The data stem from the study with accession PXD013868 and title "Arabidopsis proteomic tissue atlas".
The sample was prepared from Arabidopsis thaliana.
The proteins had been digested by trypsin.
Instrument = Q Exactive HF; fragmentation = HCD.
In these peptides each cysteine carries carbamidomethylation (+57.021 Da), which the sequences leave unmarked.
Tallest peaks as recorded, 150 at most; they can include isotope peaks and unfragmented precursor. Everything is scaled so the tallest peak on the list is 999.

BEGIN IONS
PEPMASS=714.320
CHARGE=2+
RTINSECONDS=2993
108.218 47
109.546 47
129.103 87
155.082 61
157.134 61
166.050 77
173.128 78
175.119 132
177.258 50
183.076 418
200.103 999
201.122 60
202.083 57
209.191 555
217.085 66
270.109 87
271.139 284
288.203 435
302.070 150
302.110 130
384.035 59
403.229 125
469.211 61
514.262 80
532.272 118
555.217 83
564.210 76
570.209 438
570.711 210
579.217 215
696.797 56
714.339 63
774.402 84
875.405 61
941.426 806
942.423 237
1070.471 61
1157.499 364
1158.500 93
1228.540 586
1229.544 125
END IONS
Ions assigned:
ion	m/z
y7	941.426
y8	1070.471
y9	1157.499
y10	1228.540
b2	200.103
b3	271.139
y1-H2O	129.103
b2-NH3	183.076
b5-H2O	469.211
y7 13C	942.423
y9 13C	1158.500
y10 13C	1229.544
Assignment: AQASEPEYFEEK, good
Modified residues: none
Chemical formula: C63H90N14O24
Theoretical neutral mass: 1426.6252 Da
Matched intensity: 52%
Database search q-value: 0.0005
Precursor neutral mass: 1426.625 Da
Residues the ladder does not order: A1-Q2, P6-K12